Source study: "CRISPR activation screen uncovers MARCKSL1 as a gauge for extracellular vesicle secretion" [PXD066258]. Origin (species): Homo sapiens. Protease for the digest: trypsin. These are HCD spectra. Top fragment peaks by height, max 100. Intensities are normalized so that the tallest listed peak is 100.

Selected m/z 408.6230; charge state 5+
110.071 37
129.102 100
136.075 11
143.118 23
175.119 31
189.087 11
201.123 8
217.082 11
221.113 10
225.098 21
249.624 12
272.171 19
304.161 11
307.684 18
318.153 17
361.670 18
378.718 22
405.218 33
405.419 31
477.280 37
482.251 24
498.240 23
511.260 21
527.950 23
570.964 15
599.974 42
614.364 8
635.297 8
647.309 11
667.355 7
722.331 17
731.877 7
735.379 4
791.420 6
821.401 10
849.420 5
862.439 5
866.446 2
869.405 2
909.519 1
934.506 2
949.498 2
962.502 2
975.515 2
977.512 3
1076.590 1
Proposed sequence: KLSELERPHKVSHGHER (very strong)
Modifications: none
Chemical formula: C87H143N31O26
Cleavages seen: 11 of 16
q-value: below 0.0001
Source protein: Elongin-A (ELOA, Q14241)
Residues: 135-151
Neutral mass: 2038.079 Da
Peak assignments:
599.974 → y15^3
110.071 → imm H
405.218 → precursor-NH3^5
175.119 → y1
405.419 → precursor-NH3^5 isotope
498.240 → y4
527.950 → y13^3
225.098 → internal SH
361.670 → y6^2
318.153 → y5^2
722.331 → y6
570.964 → y14^3
249.624 → y4^2
189.087 → internal SE-CO
217.082 → internal SE
304.161 → y2
221.113 → y3^2
821.401 → y7
201.123 → internal LS
635.297 → y5
791.420 → y13^2
949.498 → y8